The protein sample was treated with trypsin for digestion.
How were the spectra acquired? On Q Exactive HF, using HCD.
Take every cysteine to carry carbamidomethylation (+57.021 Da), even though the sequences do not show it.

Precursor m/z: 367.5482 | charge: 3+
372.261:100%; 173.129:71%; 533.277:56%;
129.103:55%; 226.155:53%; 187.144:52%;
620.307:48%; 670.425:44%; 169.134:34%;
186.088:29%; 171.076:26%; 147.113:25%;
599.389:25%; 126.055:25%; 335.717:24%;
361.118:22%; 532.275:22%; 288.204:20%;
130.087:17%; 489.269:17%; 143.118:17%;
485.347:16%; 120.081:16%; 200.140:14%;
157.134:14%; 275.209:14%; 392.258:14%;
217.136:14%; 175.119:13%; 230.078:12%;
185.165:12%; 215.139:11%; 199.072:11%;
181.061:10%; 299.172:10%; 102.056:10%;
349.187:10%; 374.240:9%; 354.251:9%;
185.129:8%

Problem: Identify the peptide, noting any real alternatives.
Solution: {"ESTLANIPKK": "99%"}

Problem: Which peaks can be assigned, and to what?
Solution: a1 = 102.06, y1-H2O = 129.10, y1-NH3 = 130.09, y1 = 147.11, b2-H2O = 199.07, y2 = 275.21, internal LAN = 299.17, y6^2 = 335.72, y3-H2O = 354.25, y3 = 372.26, y7^2 = 392.26, y4 = 485.35, y5 = 599.39, y6 = 670.43